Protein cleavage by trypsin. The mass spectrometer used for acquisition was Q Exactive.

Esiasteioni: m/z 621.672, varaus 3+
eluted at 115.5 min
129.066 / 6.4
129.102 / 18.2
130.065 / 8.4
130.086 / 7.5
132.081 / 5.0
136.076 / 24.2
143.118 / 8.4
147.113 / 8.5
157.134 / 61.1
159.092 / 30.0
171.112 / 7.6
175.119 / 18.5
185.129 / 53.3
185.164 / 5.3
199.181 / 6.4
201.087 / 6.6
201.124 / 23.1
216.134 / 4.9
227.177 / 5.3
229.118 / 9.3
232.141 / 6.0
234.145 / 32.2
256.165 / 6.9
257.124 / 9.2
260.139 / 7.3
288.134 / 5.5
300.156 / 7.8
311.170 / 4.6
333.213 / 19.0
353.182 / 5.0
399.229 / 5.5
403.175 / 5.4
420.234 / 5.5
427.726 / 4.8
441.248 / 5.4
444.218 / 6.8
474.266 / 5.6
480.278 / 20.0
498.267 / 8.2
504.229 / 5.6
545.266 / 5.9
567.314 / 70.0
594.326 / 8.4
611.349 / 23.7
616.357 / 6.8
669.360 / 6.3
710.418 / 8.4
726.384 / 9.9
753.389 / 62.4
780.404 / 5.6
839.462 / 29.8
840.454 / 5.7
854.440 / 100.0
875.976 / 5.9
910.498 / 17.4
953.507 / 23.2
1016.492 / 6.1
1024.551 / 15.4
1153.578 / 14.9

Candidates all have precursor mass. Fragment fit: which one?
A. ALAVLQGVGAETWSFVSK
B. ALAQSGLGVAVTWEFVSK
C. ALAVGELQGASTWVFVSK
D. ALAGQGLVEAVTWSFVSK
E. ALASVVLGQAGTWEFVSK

D fits best.

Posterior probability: 99%
Fragment matches: internal AG = 129.066; y1-H2O = 129.102; y1-NH3 = 130.086; internal GL-CO = 143.118; y1 = 147.113; a2 = 157.134; imm W = 159.092; internal GL = 171.112; b2 = 185.129; internal EA = 201.087; internal VT = 201.124; y2-H2O = 216.134; internal VE = 229.118; y2 = 234.145; b3 = 256.165; internal AGQ = 257.124; internal TW-CO = 260.139; internal TW = 288.134; internal VEA = 300.156; y3 = 333.213; y7 2+ = 427.726; b5 = 441.248; y4 = 480.278; b6 = 498.267; y5 = 567.314; b7-NH3 = 594.326; b7 = 611.349; b8 = 710.418; y6 = 753.389; b9 = 839.462; y7 = 854.440; b10 = 910.498; y8 = 953.507; y9 = 1024.551; y10 = 1153.578